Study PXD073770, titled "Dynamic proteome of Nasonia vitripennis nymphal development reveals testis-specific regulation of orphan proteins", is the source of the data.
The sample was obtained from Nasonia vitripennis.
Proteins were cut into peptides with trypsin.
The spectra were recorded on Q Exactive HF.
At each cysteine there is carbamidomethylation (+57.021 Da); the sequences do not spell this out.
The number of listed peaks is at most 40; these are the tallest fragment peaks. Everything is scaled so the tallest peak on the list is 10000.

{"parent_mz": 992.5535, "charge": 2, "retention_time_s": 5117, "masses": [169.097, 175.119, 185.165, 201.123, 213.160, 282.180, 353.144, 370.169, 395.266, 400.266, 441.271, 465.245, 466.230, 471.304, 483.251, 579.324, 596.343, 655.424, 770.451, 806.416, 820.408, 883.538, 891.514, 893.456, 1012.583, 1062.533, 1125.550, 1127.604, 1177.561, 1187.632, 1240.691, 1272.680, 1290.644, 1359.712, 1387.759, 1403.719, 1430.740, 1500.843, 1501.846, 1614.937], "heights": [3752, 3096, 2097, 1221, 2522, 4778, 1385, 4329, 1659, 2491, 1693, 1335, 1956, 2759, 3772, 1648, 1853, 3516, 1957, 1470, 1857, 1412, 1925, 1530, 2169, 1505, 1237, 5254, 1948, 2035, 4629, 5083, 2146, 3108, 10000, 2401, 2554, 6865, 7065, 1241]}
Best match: LVLDIASPIIEDTAATVSR (confidence 0.90)
PTMs: none | Chemical formula: C87H150N22O30 | Mass error: +1.8 ppm | Explained intensity: 22% | Backbone bonds with an ion: 8 of 18 | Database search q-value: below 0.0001 | Protein's organism: Nasonia vitripennis | Observed mass: 1983.092 Da
Ions assigned: {"175.12": "y1", "820.41": "y8", "1062.53": "y10", "1272.68": "y12", "1359.71": "y13", "1430.74": "y14", "213.16": "b2", "441.27": "b4", "466.23": "y9-18^2", "185.17": "a2"}
Further peaks fit a co-eluting peptide: NSPAIIFIDELDAIAPKR (2+, m/z 992.05): b4 370.17, y3 400.27, y4 471.30, b6 596.34, y6 655.42, y7 770.45, y8 883.54, y9 1012.58, y10 1127.60, y11 1240.69, y12 1387.76, y13 1500.84